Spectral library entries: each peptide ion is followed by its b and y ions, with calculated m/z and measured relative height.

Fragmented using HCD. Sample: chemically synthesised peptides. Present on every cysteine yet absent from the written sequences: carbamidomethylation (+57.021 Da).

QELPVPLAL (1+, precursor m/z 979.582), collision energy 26
258.1085,"10" <b2>
371.1925,"29" <b3>
413.2758,"100" <y4>
468.2453,"11" <b4>
567.3137,"58" <b5>
609.3970,"62" <y6>
777.4505,"12" <b7>
848.4876,"18" <b8>

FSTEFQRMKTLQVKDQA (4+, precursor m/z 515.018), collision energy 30
218.1135,"4" <y2>
235.1077,"18" <b2>
333.1405,"2" <y3>
401.2269,"2" <y7^2>
451.7507,"1" <y8^2>
461.2354,"10" <y4>
515.7982,"34" <y9^2>
531.6241,"8" <y13^3>
560.3038,"12" <y5>
574.6383,"11" <y14^3>
575.6432,"2" <b14^3>
581.3184,"3" <y10^2>
608.3209,"73" <y15^3>
613.9856,"12" <b15^3>
637.3315,"100" <y16^3>
659.3690,"2" <y11^2>
688.3624,"11" <y6>
723.3983,"2" <y12^2>
796.9325,"14" <y13^2>
801.4465,"7" <y7>
861.4538,"7" <y14^2>
902.4942,"4" <y8>

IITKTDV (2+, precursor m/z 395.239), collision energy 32
118.0863,"9" <y1>
227.1754,"18" <b2>
233.1132,"10" <y2>
334.1609,"19" <y3>
462.2558,"46" <y4>
563.3035,"100" <y5>
676.3876,"28" <y6>